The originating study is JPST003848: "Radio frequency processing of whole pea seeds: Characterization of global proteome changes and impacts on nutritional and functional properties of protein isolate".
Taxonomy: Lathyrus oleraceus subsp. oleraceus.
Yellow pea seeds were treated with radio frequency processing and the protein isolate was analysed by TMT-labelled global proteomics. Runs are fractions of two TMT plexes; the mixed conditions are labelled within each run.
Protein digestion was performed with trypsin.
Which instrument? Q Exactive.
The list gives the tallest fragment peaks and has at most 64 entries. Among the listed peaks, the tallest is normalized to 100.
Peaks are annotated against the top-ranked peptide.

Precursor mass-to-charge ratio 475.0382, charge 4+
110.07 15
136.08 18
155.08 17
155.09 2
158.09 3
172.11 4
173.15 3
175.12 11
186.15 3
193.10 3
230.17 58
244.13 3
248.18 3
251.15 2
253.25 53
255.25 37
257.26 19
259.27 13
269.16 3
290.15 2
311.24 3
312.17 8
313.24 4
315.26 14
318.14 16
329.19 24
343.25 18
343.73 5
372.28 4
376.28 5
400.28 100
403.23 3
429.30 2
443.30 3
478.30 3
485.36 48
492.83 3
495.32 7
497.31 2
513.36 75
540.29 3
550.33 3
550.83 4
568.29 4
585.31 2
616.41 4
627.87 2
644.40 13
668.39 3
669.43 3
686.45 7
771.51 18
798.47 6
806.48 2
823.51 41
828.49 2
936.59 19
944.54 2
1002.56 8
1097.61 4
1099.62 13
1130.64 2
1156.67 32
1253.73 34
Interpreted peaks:
immonium H	110.07
immonium Y	136.08
internal PG	155.08
y(1)-NH3	158.09
y(1)	175.12
cleaved tag	230.17
internal IH	251.15
y(3)-NH3	312.17
a(1)	315.26
internal PGY	318.14
y(3)	329.19
b(1)	343.25
y(4)++	343.73
a(2)	372.28
b(2)	400.28
a(3)	485.36
internal HK(tmt)	495.32
b(3)	513.36
y(7)++	550.33
internal PGYIH	568.29
a(4)	616.41
b(4)	644.40
y(4)-NH3	669.43
y(4)	686.45
b(6)	798.47
y(5)-NH3	806.48
y(5)	823.51
y(6)	936.59
y(8)	1156.67
y(9)	1253.73
Proposed peptide: (tmt)-IGIMPGYIHK(tmt)PGR (prob. 0.99)
Mods: a TMT 6/10/11-plex tag on the N-terminus and a TMT 6/10/11-plex tag on K10
Molecular formula: C82[13C]8H147N21[15N]2O19S
Calculated monoisotopic mass: 1896.1173 Da
Intensity explained: 72%
Source protein: Succinate--CoA ligase [ADP-forming] subunit alpha, mitochondrial (KIW84_013383, A0A9D5BK66)
Residues: 165-177
Organism: Pisum sativum
Order not shown by the fragments: P11-G12